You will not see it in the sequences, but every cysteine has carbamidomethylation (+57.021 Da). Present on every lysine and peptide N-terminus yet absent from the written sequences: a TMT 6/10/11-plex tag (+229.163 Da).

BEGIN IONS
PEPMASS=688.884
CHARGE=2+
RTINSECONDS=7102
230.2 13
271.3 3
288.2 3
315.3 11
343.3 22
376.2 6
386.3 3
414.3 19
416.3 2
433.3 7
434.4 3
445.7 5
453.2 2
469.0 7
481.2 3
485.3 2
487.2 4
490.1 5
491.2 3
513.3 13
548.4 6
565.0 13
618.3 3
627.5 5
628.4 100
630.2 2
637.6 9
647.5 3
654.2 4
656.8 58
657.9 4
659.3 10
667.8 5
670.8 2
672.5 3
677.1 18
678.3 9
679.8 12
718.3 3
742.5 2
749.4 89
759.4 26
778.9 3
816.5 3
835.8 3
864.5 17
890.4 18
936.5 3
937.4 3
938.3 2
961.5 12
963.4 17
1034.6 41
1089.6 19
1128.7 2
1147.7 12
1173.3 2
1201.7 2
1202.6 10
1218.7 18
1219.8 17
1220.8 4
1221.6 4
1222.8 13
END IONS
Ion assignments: 271.3 is y2-NH3; 288.2 is y2; 315.3 is a1; 343.3 is b1; 386.3 is a2; 414.3 is b2; 416.3 is y3; 485.3 is a3; 487.2 is y4; 513.3 is b3; 618.3 is y5; 628.4 is b4; 679.8 is parent-H2O++; 749.4 is y6; 759.4 is b5; 864.5 is y7; 890.4 is b6; 961.5 is b7; 963.4 is y8; 1034.6 is y9; 1089.6 is b8; 1202.6 is b9
Best candidate: LAVDMMAQLR 0.99
PTMs: only the fixed ones
Chemical formula: C56[13C]4H106N15[15N]O16S2
Calculated monoisotopic mass: 1375.7519 Da
Protein's organism: Paratrimastix pyriformis
Residues the ladder does not order: none

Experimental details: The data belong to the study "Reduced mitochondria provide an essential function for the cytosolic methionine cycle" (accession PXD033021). The sample comes from Paratrimastix pyriformis. Experimental condition: material: cells; tmt channels: differential centrifugation subcellular fractions (LOPIT). The digesting enzyme was trypsin. Recorded with CID fragmentation (instrument: Orbitrap Fusion). Fragments were measured at unit resolution, so match them within 0.5 m/z.